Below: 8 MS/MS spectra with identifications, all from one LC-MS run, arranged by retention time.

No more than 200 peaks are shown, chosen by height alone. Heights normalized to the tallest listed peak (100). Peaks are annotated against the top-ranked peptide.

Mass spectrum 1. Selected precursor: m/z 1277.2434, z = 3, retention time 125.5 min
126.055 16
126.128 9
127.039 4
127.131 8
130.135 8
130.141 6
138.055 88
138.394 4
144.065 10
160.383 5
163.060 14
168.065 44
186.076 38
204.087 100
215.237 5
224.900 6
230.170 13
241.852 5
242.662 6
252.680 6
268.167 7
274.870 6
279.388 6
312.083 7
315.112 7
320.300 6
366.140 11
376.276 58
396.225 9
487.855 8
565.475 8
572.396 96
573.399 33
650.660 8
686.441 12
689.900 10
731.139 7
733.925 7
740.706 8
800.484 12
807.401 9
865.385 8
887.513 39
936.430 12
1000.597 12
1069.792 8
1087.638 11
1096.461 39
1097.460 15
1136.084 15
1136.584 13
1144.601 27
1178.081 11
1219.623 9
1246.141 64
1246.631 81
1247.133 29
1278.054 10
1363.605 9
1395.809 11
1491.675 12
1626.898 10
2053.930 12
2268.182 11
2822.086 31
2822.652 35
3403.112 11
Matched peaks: [(204.087, "HexNAc"), (572.396, "y3"), (138.055, "HexNAc fragment"), (1246.141, "Y1^2+"), (376.276, "y1"), (168.065, "HexNAc-2H2O"), (887.513, "y6"), (186.076, "HexNAc-H2O"), (573.399, "y3 isotope"), (1144.601, "Y0^2+"), (230.170, "intact tag"), (686.441, "y4"), (1000.597, "y7"), (800.484, "y5"), (366.140, "HexHexNAc"), (1395.809, "y11"), (689.900, "y11-17^2+"), (1626.898, "y13"), (144.065, "HexNAc fragment"), (396.225, "internal-PGLQ"), (126.128, "tag reporter"), (130.135, "tag reporter"), (127.131, "tag reporter"), (268.167, "internal-PGL"), (315.112, "internal-C(cam)PG"), (130.141, "tag reporter")]
Best hit: (tmt)-N(HexNAc2Hex7)C(cam)SAAC(cam)PGLQLSNNPVK(tmt) selected as M+1 0.90
Monoisotopic mass: 3827.7104 Da
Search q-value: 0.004
Residues the ladder does not order: N1-A4, A5-C6, P7-Q10, P15-V16

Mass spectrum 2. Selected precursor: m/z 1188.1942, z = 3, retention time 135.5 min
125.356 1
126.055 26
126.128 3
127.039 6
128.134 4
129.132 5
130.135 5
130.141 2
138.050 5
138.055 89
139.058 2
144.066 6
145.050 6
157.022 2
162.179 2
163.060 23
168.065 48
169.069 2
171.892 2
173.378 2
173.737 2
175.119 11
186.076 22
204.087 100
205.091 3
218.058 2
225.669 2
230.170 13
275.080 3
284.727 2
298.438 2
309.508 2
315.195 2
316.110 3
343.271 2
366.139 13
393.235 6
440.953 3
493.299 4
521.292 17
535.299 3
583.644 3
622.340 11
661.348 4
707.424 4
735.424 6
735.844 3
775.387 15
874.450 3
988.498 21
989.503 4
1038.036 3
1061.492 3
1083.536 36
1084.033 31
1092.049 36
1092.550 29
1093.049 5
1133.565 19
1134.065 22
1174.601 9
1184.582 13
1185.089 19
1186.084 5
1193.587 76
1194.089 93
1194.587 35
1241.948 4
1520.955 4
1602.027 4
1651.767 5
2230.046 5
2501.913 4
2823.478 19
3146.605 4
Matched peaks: [(204.087, "HexNAc"), (1194.089, "Y1^2+ isotope"), (138.055, "HexNAc fragment"), (1193.587, "Y1^2+"), (168.065, "HexNAc-2H2O"), (1092.049, "Y0^2+"), (1194.587, "Y1^2+ 2nd isotope"), (1092.550, "Y0^2+ isotope"), (186.076, "HexNAc-H2O"), (988.498, "y8"), (521.292, "b2"), (775.387, "y6"), (230.170, "intact tag"), (366.139, "HexHexNAc"), (622.340, "b3"), (175.119, "y1"), (1174.601, "y10"), (144.066, "HexNAc fragment"), (735.424, "b4"), (393.235, "b1"), (129.132, "tag reporter"), (1093.049, "Y0^2+ 2nd isotope"), (130.135, "tag reporter"), (493.299, "a2"), (989.503, "y8 isotope"), (128.134, "tag reporter"), (661.348, "y5"), (205.091, "HexNAc isotope"), (874.450, "y7"), (275.080, "internal-NC(cam)"), (126.128, "tag reporter"), (169.069, "HexNAc-2H2O isotope"), (139.058, "HexNAc fragment isotope"), (130.141, "tag reporter")]
Best hit: (tmt)-YQTLN(HexNAc2Hex6)C(cam)SVNVNC(cam)VNIR selected as M+1 0.90
Monoisotopic mass: 3560.5583 Da
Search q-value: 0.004
Residues the ladder does not order: N5-C6, S7-V8, C12-I15

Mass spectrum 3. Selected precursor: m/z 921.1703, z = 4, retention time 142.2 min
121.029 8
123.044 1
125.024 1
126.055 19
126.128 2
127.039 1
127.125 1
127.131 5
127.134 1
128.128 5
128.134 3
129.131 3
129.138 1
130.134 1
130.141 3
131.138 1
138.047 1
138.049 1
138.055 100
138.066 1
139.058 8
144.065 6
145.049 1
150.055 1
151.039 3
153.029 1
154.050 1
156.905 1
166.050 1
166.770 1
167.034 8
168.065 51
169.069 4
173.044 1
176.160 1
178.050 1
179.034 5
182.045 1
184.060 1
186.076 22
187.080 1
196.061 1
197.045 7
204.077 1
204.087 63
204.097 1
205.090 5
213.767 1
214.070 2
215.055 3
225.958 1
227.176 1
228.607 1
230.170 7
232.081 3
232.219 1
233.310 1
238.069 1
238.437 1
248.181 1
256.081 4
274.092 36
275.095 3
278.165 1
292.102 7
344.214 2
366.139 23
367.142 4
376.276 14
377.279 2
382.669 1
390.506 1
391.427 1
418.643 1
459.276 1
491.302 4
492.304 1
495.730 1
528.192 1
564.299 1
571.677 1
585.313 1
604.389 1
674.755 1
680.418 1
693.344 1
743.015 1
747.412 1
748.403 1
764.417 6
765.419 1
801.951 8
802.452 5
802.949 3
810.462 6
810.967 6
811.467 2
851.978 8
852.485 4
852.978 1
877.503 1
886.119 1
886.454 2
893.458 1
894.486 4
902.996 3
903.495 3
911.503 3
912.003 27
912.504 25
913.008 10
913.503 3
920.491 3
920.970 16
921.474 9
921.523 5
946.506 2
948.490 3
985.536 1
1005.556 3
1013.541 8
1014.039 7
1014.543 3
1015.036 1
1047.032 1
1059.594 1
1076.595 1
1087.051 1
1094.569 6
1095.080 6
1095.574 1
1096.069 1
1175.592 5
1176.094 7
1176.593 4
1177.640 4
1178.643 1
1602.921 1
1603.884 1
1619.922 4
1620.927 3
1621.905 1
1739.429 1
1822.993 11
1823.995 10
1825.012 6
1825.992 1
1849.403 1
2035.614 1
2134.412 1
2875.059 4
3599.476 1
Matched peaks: [(138.055, "HexNAc fragment"), (204.087, "HexNAc"), (168.065, "HexNAc-2H2O"), (912.003, "Y1^2+"), (912.504, "Y1^2+ isotope"), (366.139, "HexHexNAc"), (186.076, "HexNAc-H2O"), (376.276, "y1"), (1822.993, "Y1"), (1823.995, "Y1 isotope"), (913.008, "Y1^2+ 2nd isotope"), (139.058, "HexNAc fragment isotope"), (1013.541, "Y2^2+"), (1176.094, "Y4^2+ isotope"), (230.170, "intact tag"), (1014.039, "Y2^2+ isotope"), (764.417, "y4"), (144.065, "HexNAc fragment"), (1825.012, "Y1 2nd isotope"), (1095.080, "Y3^2+ isotope"), (1094.569, "Y3^2+"), (810.462, "Y0^2+"), (810.967, "Y0^2+ isotope"), (127.131, "tag reporter"), (1175.592, "Y4^2+"), (205.090, "HexNAc isotope"), (128.128, "tag reporter"), (367.142, "HexHexNAc isotope"), (1619.922, "Y0"), (491.302, "y2"), (1176.593, "Y4^2+ 2nd isotope"), (1177.640, "y8"), (169.069, "HexNAc-2H2O isotope"), (1014.543, "Y2^2+ 2nd isotope"), (130.141, "tag reporter"), (1620.927, "Y0 isotope"), (129.131, "tag reporter"), (128.134, "tag reporter"), (1005.556, "y6"), (913.503, "Y1^2+ 3rd isotope"), (811.467, "Y0^2+ 2nd isotope"), (344.214, "b1"), (377.279, "y1 isotope"), (126.128, "tag reporter"), (1095.574, "Y3^2+ 2nd isotope"), (131.138, "tag reporter"), (877.503, "y5"), (1096.069, "Y3^2+ 3rd isotope"), (187.080, "HexNAc-H2O isotope"), (765.419, "y4 isotope"), (129.138, "tag reporter"), (1076.595, "y7"), (1178.643, "y8 isotope"), (127.125, "tag reporter"), (492.304, "y2 isotope"), (1015.036, "Y2^2+ 3rd isotope"), (130.134, "tag reporter"), (127.134, "tag reporter")]
Best hit: (tmt)-NVTAQIC(cam)IDK(tmt) carrying about 2061 Da of N-glycan of unsettled composition, taking the precursor as the M+1 isotope peak 0.90

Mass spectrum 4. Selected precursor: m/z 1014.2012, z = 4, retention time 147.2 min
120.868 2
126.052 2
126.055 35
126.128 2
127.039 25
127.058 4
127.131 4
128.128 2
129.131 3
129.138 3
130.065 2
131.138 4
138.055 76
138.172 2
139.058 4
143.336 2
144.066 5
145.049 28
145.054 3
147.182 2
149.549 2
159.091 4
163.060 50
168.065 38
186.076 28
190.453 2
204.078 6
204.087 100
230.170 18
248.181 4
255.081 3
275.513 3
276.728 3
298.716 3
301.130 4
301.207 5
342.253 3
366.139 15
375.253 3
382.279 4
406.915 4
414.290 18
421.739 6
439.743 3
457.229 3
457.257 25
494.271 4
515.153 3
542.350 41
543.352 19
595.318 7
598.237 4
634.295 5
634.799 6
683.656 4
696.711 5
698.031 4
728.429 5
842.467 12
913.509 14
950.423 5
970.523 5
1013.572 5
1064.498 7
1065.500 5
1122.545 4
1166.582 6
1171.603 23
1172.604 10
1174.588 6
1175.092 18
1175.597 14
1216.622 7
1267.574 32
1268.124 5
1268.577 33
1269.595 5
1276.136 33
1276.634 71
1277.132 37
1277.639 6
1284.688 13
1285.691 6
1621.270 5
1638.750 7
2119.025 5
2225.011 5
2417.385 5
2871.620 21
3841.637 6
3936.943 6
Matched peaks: [(204.087, "HexNAc"), (138.055, "HexNAc fragment"), (1276.634, "Y1^2+ isotope"), (542.350, "b3"), (168.065, "HexNAc-2H2O"), (1277.132, "Y1^2+ 2nd isotope"), (1276.136, "Y1^2+"), (186.076, "HexNAc-H2O"), (1171.603, "b10"), (543.352, "b3 isotope"), (414.290, "b2"), (230.170, "intact tag"), (366.139, "HexHexNAc"), (913.509, "b6"), (1284.688, "b11"), (842.467, "b5"), (1172.604, "b10 isotope"), (1064.498, "y9"), (595.318, "y5"), (1277.639, "Y1^2+ 3rd isotope"), (1285.691, "b11 isotope"), (1174.588, "Y0^2+"), (301.207, "b1"), (970.523, "b7"), (728.429, "b4"), (950.423, "y8-17"), (144.066, "HexNAc fragment"), (1065.500, "y9 isotope"), (131.138, "tag reporter"), (127.131, "tag reporter"), (159.091, "Imm-W"), (139.058, "HexNAc fragment isotope"), (301.130, "internal-WN"), (494.271, "y4"), (129.131, "tag reporter"), (129.138, "tag reporter"), (128.128, "tag reporter"), (126.128, "tag reporter")]
Best hit: (tmt)-ALQWNAGSGGLPENETTFAR with an N-glycan of about 1705 Da, composition not settled, taking the precursor as the M+1 isotope peak 0.90

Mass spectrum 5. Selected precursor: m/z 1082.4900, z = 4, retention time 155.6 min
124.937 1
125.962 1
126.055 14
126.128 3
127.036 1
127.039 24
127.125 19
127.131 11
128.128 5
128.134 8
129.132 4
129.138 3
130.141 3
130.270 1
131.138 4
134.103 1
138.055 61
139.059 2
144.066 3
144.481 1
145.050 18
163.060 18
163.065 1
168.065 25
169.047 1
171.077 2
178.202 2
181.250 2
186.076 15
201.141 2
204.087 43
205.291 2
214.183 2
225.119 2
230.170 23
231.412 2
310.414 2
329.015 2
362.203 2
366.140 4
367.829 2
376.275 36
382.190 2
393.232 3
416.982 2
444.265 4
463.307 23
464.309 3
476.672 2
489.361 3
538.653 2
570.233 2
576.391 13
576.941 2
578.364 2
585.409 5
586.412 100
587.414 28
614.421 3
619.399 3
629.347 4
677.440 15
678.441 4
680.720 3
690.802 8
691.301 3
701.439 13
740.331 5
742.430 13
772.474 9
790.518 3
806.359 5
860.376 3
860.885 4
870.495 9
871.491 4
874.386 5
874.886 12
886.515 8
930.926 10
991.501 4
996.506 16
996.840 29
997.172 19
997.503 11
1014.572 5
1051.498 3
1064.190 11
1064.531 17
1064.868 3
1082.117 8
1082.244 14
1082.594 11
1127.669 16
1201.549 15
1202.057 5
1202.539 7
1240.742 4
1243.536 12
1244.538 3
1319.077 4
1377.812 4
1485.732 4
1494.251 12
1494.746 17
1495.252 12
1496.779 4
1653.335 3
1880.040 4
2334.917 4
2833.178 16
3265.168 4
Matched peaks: [(586.412, "y3"), (138.055, "HexNAc fragment"), (204.087, "HexNAc"), (376.275, "y1"), (996.840, "Y1^3+ isotope"), (587.414, "y3 isotope"), (168.065, "HexNAc-2H2O"), (230.170, "intact tag"), (127.125, "tag reporter"), (997.172, "Y1^3+ 2nd isotope"), (1064.531, "Y2^3+ isotope"), (1494.746, "Y1^2+ isotope"), (1127.669, "y8"), (996.506, "Y1^3+"), (186.076, "HexNAc-H2O"), (701.439, "y4"), (1494.251, "Y1^2+"), (1495.252, "Y1^2+ 2nd isotope"), (127.131, "tag reporter"), (997.503, "Y1^3+ 3rd isotope"), (1064.190, "Y2^3+"), (772.474, "y5"), (128.134, "tag reporter"), (886.515, "y6"), (1014.572, "y7"), (128.128, "tag reporter"), (129.132, "tag reporter"), (1240.742, "y9"), (366.140, "HexHexNAc"), (1377.812, "y10"), (131.138, "tag reporter"), (126.128, "tag reporter"), (144.066, "HexNAc fragment"), (1064.868, "Y2^3+ 2nd isotope"), (130.141, "tag reporter"), (489.361, "y2"), (393.232, "b1"), (129.138, "tag reporter"), (139.059, "HexNAc fragment isotope"), (382.190, "internal-MHL")]
Best hit: (tmt)-YGN(HexNAc2Hex7)MTEDHVMHLLQNADPLK(tmt) selected as M+2 0.90
Monoisotopic mass: 4323.9426 Da
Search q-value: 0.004
Residues the ladder does not order: G2-M10

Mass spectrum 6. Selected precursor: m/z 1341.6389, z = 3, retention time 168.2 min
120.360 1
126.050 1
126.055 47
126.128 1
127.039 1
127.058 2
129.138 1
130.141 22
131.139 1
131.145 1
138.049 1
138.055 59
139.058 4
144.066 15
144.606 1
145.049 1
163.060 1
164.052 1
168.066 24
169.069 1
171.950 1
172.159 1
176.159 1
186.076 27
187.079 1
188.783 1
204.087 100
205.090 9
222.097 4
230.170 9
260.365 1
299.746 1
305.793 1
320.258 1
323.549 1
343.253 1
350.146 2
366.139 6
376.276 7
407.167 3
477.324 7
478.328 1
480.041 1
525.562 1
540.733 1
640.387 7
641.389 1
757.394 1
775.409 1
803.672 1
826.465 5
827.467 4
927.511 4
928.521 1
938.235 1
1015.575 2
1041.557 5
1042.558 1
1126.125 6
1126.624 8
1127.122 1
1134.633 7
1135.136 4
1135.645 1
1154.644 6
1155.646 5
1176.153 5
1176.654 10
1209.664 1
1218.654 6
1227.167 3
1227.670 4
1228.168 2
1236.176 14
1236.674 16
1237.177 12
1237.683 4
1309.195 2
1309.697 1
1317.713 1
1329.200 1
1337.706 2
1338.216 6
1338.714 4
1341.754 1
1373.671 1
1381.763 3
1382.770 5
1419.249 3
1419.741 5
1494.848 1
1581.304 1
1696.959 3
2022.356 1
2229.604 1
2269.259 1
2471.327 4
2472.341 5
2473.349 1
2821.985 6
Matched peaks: [(204.087, "HexNAc"), (138.055, "HexNAc fragment"), (186.076, "HexNAc-H2O"), (168.066, "HexNAc-2H2O"), (130.141, "tag reporter"), (1236.674, "Y1^2+ isotope"), (144.066, "HexNAc fragment"), (1236.176, "Y1^2+"), (1237.177, "Y1^2+ 2nd isotope"), (230.170, "intact tag"), (205.090, "HexNAc isotope"), (477.324, "y2"), (640.387, "y3"), (376.276, "y1"), (1134.633, "Y0^2+"), (366.139, "HexHexNAc"), (1154.644, "y7"), (1041.557, "y6"), (826.465, "y4"), (2472.341, "Y1 isotope"), (1155.646, "y7 isotope"), (1382.770, "y9 isotope"), (927.511, "y5"), (139.058, "HexNAc fragment isotope"), (1135.136, "Y0^2+ isotope"), (2471.327, "Y1"), (1237.683, "Y1^2+ 3rd isotope"), (827.467, "y4 isotope"), (1381.763, "y9"), (1696.959, "y12"), (1309.195, "Y1+Fuc^2+"), (1015.575, "b7"), (1337.706, "Y2^2+"), (1042.558, "y6 isotope"), (478.328, "y2 isotope"), (2473.349, "Y1 2nd isotope"), (1494.848, "y10"), (187.079, "HexNAc-H2O isotope"), (343.253, "b1"), (1135.645, "Y0^2+ 2nd isotope"), (641.389, "y3 isotope"), (928.521, "y5 isotope"), (1309.697, "Y1+Fuc^2+ isotope"), (129.138, "tag reporter"), (126.128, "tag reporter"), (131.139, "tag reporter"), (131.145, "tag reporter"), (169.069, "HexNAc-2H2O isotope")]
Best hit: (tmt)-LNDTTLQVLNTWYTK(tmt) carrying about 1753 Da of N-glycan of unsettled composition, taking the precursor as the M+2 isotope peak 0.90

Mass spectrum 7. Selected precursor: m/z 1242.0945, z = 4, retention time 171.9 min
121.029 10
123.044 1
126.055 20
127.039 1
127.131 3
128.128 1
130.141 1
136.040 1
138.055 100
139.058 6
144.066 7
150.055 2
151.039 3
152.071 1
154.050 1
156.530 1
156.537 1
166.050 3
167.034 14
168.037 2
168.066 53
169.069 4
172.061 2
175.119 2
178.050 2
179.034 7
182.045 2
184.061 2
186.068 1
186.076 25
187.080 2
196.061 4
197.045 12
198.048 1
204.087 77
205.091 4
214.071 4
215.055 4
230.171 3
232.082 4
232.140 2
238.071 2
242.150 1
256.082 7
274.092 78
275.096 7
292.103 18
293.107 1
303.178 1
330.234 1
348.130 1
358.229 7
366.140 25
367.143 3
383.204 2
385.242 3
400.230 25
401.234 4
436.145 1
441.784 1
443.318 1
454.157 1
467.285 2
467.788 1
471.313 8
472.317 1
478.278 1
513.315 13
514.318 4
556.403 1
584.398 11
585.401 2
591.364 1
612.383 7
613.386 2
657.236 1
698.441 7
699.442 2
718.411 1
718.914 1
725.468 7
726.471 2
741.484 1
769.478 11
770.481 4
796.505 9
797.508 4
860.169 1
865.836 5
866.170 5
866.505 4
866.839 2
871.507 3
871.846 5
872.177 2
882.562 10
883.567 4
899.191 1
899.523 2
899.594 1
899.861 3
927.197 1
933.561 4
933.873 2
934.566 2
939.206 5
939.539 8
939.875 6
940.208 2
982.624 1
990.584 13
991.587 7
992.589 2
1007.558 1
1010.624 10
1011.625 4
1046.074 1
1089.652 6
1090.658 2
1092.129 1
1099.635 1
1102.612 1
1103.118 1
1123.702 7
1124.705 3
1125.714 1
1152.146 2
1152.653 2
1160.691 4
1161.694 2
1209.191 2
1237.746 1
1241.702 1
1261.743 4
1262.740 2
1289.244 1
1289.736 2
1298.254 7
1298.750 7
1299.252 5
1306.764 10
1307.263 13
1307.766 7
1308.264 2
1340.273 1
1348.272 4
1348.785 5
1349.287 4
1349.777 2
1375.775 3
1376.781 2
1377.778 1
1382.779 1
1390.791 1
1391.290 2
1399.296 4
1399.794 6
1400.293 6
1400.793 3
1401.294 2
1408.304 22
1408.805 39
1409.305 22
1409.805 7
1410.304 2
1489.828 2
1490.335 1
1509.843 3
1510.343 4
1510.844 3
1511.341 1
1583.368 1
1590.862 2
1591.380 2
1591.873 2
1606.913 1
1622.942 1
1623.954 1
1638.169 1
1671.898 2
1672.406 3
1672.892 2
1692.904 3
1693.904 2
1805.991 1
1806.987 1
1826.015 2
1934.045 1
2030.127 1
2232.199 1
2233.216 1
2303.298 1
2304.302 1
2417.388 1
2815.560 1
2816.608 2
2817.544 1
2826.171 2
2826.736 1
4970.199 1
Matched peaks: [(138.055, "HexNAc fragment"), (204.087, "HexNAc"), (168.066, "HexNAc-2H2O"), (1408.805, "Y1^2+ isotope"), (366.140, "HexHexNAc"), (186.076, "HexNAc-H2O"), (400.230, "y4"), (1408.304, "Y1^2+"), (1409.305, "Y1^2+ 2nd isotope"), (990.584, "y10"), (513.315, "y5"), (1307.263, "Y0^2+ isotope"), (769.478, "b5"), (584.398, "b3"), (882.562, "b6"), (1306.764, "Y0^2+"), (1010.624, "b7"), (796.505, "y8"), (471.313, "b2"), (939.539, "Y1^3+ isotope"), (991.587, "y10 isotope"), (725.468, "y7"), (1409.805, "Y1^2+ 3rd isotope"), (144.066, "HexNAc fragment"), (698.441, "b4"), (358.229, "b1"), (612.383, "y6"), (1307.766, "Y0^2+ 2nd isotope"), (1123.702, "b8"), (939.875, "Y1^3+ 2nd isotope"), (139.058, "HexNAc fragment isotope"), (1089.652, "y11"), (871.846, "Y0^3+ isotope"), (939.206, "Y1^3+"), (205.091, "HexNAc isotope"), (1011.625, "b7 isotope"), (401.234, "y4 isotope"), (770.481, "b5 isotope"), (514.318, "y5 isotope"), (883.567, "b6 isotope"), (933.561, "y9"), (1261.743, "y13"), (1510.343, "Y2^2+ isotope"), (1160.691, "y12"), (797.508, "y8 isotope"), (169.069, "HexNAc-2H2O isotope"), (1124.705, "b8 isotope"), (1510.844, "Y2^2+ 2nd isotope"), (1375.775, "y14"), (367.143, "HexHexNAc isotope"), (1509.843, "Y2^2+"), (230.171, "intact tag"), (871.507, "Y0^3+"), (127.131, "tag reporter"), (1672.406, "Y4^2+ isotope"), (1090.658, "y11 isotope"), (726.471, "y7 isotope"), (699.442, "b4 isotope"), (1308.264, "Y0^2+ 3rd isotope"), (383.204, "y4-17"), (175.119, "y1"), (1161.694, "y12 isotope"), (585.401, "b3 isotope"), (940.208, "Y1^3+ 3rd isotope"), (613.386, "y6 isotope"), (1376.781, "y14 isotope"), (187.080, "HexNAc-H2O isotope"), (872.177, "Y0^3+ 2nd isotope"), (1590.862, "Y3^2+"), (934.566, "y9 isotope"), (232.140, "y2"), (992.589, "y10 2nd isotope"), (1489.828, "y15"), (1262.740, "y13 isotope"), (1671.898, "Y4^2+"), (467.285, "y9^2+"), (330.234, "a1"), (1511.341, "Y2^2+ 3rd isotope"), (443.318, "a2"), (128.128, "tag reporter"), (472.317, "b2 isotope"), (741.484, "a5"), (242.150, "internal-LQ"), (982.624, "a7"), (467.788, "y9^2+ isotope"), (1377.778, "y14 2nd isotope"), (1125.714, "b8 2nd isotope"), (130.141, "tag reporter")]
Best hit: (tmt)-QLINALQINNTAVGHALVLPAGR with an N-glycan of about 2353 Da, composition not settled 0.90

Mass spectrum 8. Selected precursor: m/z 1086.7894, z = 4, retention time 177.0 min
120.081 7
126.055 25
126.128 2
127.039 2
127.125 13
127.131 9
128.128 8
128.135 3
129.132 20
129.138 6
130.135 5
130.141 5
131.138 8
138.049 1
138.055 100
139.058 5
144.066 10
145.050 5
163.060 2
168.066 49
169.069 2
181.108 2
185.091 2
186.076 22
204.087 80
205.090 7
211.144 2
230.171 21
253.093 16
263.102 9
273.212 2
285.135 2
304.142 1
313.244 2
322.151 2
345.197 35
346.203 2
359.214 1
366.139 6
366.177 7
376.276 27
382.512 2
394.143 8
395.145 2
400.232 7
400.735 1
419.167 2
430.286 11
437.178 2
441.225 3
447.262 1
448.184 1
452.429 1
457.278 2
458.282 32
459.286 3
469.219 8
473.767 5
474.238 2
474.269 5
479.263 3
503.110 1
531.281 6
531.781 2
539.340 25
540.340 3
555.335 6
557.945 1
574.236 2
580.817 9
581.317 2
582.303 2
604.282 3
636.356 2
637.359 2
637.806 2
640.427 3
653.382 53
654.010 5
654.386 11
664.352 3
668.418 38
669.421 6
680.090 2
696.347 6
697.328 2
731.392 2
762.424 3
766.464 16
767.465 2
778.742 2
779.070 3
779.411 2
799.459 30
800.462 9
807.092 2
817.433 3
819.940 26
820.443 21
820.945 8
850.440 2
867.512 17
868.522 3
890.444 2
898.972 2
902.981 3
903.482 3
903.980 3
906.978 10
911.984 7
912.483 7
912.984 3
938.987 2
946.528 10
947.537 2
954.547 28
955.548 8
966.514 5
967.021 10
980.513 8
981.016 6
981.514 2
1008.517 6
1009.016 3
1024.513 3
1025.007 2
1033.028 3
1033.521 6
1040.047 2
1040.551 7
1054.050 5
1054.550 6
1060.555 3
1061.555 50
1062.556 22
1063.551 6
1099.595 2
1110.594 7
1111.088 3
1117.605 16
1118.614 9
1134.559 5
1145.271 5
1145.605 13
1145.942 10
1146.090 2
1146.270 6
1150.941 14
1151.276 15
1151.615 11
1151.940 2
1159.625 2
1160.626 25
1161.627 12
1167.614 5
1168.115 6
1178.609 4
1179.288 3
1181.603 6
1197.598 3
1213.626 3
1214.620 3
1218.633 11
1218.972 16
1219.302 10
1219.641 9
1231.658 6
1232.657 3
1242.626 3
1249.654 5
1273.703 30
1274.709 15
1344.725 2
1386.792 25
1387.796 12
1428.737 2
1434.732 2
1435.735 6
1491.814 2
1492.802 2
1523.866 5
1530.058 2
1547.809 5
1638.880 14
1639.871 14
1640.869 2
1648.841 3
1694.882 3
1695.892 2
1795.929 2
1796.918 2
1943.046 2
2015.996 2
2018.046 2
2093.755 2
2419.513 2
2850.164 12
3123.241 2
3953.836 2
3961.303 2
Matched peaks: [(138.055, "HexNAc fragment"), (204.087, "HexNAc"), (653.382, "y3"), (1061.555, "b7"), (168.066, "HexNAc-2H2O"), (668.418, "b4"), (345.197, "b1"), (458.282, "b2"), (799.459, "b5"), (1273.703, "b9"), (954.547, "y6"), (376.276, "y1"), (819.940, "b12^2+"), (539.340, "y2"), (1160.626, "b8"), (1386.792, "b10"), (186.076, "HexNAc-H2O"), (1062.556, "b7 isotope"), (820.443, "b12^2+ isotope"), (230.171, "intact tag"), (129.132, "tag reporter"), (867.512, "y5"), (1218.972, "Y1^3+ isotope"), (766.464, "y4"), (253.093, "internal-HD"), (1117.605, "y7"), (1274.709, "b9 isotope"), (1151.276, "Y0^3+ isotope"), (1638.880, "b12"), (1150.941, "Y0^3+"), (1639.871, "b12 isotope"), (127.125, "tag reporter"), (1387.796, "b10 isotope"), (1161.627, "b8 isotope"), (1151.615, "Y0^3+ 2nd isotope"), (654.386, "y3 isotope"), (430.286, "a2"), (1218.633, "Y1^3+"), (1219.302, "Y1^3+ 2nd isotope"), (144.066, "HexNAc fragment"), (946.528, "b6"), (906.978, "y13^2+"), (127.131, "tag reporter"), (1118.614, "y7 isotope"), (800.462, "b5 isotope"), (1219.641, "Y1^3+ 3rd isotope"), (263.102, "internal-FD"), (128.128, "tag reporter"), (131.138, "tag reporter"), (469.219, "internal-PSHF"), (820.945, "b12^2+ 2nd isotope"), (955.548, "y6 isotope"), (394.143, "internal-MFD"), (980.513, "b15^2+"), (205.090, "HexNAc isotope"), (912.483, "b14^2+ isotope"), (1110.594, "b17^2+"), (120.081, "Imm-F"), (366.177, "internal-IHD"), (911.984, "b14^2+"), (981.016, "b15^2+ isotope"), (555.335, "b3"), (669.421, "b4 isotope"), (1054.550, "b16^2+ isotope"), (1231.658, "y8"), (696.347, "internal-PSHFLN"), (1168.115, "b18^2+ isotope"), (366.139, "HexHexNAc"), (129.138, "tag reporter"), (1063.551, "b7 2nd isotope"), (1033.521, "y15^2+ isotope"), (139.058, "HexNAc fragment isotope"), (1054.050, "b16^2+"), (1167.614, "b18^2+"), (654.010, "b15^3+"), (130.141, "tag reporter"), (130.135, "tag reporter"), (128.135, "tag reporter"), (1111.088, "b17^2+ isotope"), (1214.620, "y8-17"), (762.424, "b11^2+"), (604.282, "internal-PIMFD"), (640.427, "a4"), (664.352, "y9-17^2+"), (540.340, "y2 isotope"), (1024.513, "y15-17^2+"), (912.984, "b14^2+ 2nd isotope"), (1232.657, "y8 isotope"), (903.980, "b14-18^2+ 2nd isotope"), (903.482, "b14-18^2+ isotope"), (479.263, "internal-LIHD"), (868.522, "y5 isotope"), (459.286, "b2 isotope"), (779.070, "b18^3+ isotope"), (902.981, "b14-18^2+"), (1033.028, "y15^2+"), (636.356, "y3-17"), (1640.869, "b12 2nd isotope"), (947.537, "b6 isotope"), (1491.814, "y10"), (778.742, "b18^3+"), (637.359, "y3-17 isotope"), (346.203, "b1 isotope"), (1344.725, "y9"), (1099.595, "y7-18"), (1151.940, "Y0^3+ 3rd isotope"), (169.069, "HexNAc-2H2O isotope"), (767.465, "y4 isotope"), (126.128, "tag reporter"), (981.514, "b15^2+ 2nd isotope"), (322.151, "internal-PSH"), (285.135, "internal-HF"), (211.144, "internal-LP"), (582.303, "internal-PSHFL"), (779.411, "b18^3+ 2nd isotope"), (1025.007, "y15-17^2+ isotope"), (437.178, "internal-HDPS"), (395.145, "internal-MFD isotope"), (185.091, "internal-PS"), (304.142, "internal-PSH-18")]
Best hit: (tmt)-DLPIMFDVLIHDPSHFLN(HexNAc2Hex3)YSTINYK(tmt) selected as M+1 0.90
Monoisotopic mass: 4342.1271 Da
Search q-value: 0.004
Residues the ladder does not order: P13-S14

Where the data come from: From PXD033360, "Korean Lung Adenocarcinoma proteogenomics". The sample under study is from Homo sapiens. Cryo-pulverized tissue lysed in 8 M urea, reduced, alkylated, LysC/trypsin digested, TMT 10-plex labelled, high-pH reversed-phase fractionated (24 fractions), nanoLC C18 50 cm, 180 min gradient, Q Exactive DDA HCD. Conditions of this sample: material: lung tissue; clinical group: never-smoker lung adenocarcinoma without EGFR or ALK alteration; extract: tryptic peptides, high-pH reversed-phase fraction, global proteome; fraction: 14. Proteins were digested with trypsin. Instrument and fragmentation method: Q Exactive, HCD.